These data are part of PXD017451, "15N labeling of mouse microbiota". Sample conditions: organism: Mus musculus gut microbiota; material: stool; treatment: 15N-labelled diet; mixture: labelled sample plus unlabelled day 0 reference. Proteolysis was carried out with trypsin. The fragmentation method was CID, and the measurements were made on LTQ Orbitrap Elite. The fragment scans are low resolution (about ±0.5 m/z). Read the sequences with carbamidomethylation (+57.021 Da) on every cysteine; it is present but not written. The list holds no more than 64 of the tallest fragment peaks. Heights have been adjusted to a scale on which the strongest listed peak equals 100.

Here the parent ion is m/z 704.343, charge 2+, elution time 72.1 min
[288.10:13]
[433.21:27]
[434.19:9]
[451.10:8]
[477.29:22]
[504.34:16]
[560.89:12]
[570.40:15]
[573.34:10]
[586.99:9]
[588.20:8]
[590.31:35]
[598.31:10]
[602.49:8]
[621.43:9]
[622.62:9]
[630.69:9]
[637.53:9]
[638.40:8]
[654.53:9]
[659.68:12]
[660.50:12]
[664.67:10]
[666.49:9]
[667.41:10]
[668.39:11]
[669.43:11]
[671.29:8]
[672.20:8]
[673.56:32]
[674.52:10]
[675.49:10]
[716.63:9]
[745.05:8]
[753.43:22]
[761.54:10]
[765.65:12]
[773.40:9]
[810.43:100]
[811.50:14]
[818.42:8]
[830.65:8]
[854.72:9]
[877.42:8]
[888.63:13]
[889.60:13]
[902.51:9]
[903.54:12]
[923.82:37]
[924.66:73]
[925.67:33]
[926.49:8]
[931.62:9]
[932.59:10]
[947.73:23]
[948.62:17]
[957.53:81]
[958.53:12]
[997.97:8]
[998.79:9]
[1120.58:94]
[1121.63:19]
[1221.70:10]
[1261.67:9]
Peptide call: WTYFGYLCAVK
Estimated probability: 99%
Modifications: only the fixed ones; Formula: C69H94N14O16S; Measured neutral mass: 1406.671 Da; Termini: one end was not made by the enzyme
Explained peaks:
* 477.29 = y4
* 590.31 = y5
* 753.43 = y6
* 810.43 = y7
* 957.53 = y8
* 1120.58 = y9
* 560.89 = y9²⁺
* 1221.70 = y10
* 288.10 = b2
* 451.10 = b3
* 598.31 = b4
* 818.42 = b6
* 1261.67 = b10
* 573.34 = y5-NH3
* 433.21 = b3-H2O
* 434.19 = b3-H2O iso1
* 811.50 = y7 iso1
* 958.53 = y8 iso1
* 1121.63 = y9 iso1